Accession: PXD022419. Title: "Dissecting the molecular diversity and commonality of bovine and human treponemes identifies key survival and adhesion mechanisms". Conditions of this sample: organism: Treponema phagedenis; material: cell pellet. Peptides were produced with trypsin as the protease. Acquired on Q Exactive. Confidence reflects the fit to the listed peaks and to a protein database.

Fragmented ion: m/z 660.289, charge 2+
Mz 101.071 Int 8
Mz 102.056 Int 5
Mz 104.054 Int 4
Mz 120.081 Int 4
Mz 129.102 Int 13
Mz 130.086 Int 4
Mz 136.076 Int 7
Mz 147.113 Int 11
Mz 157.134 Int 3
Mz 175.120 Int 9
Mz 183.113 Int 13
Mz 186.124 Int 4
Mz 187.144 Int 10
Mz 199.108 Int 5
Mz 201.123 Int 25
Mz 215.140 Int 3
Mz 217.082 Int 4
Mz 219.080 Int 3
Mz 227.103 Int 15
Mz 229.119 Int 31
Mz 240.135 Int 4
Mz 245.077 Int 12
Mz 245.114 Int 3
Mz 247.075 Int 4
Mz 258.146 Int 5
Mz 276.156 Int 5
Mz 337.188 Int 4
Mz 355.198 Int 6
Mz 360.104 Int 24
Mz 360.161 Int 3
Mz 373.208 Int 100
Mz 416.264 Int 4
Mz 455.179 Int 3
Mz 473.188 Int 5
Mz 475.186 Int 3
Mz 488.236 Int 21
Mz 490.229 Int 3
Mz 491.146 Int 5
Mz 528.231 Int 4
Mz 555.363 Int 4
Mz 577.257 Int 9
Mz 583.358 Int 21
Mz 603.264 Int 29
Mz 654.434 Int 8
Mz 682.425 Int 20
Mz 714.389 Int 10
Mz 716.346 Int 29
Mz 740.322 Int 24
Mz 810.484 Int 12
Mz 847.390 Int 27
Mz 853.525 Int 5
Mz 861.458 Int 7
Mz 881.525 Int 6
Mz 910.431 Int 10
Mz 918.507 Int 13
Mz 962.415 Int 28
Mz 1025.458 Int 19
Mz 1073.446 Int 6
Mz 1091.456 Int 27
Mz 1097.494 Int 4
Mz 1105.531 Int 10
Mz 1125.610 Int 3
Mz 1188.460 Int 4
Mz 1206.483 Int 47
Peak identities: 102.056 -> Imm-E; 104.054 -> Imm-M; 129.102 -> y1-H2O; 130.086 -> y1-NH3; 147.113 -> y1; 199.108 -> internal PE-CO; 201.123 -> a2; 217.082 -> internal DE-CO; 219.080 -> internal DM-CO; 227.103 -> internal PE; 229.119 -> b2; 245.077 -> internal DE; 247.075 -> internal DM; 258.146 -> y2-H2O; 276.156 -> y2; 355.198 -> y3-H2O; 360.104 -> internal DED; 360.161 -> internal DML; 373.208 -> y3; 455.179 -> b4-H2O; 473.188 -> b4; 475.186 -> internal DMLD; 488.236 -> y4; 491.146 -> internal DEDM; 603.264 -> y5; 716.346 -> y6; 847.390 -> y7; 962.415 -> y8; 1073.446 -> y9-H2O; 1091.456 -> y9; 1206.483 -> y10
Matches: {"IDEDMLDDPEK": 0.99}
Mods: none | Formula: C54H86N12O24S | Theoretical neutral mass: 1318.5599 Da | Cleavages seen: 10 of 10 | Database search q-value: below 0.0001 | Neutral mass: 1318.563 Da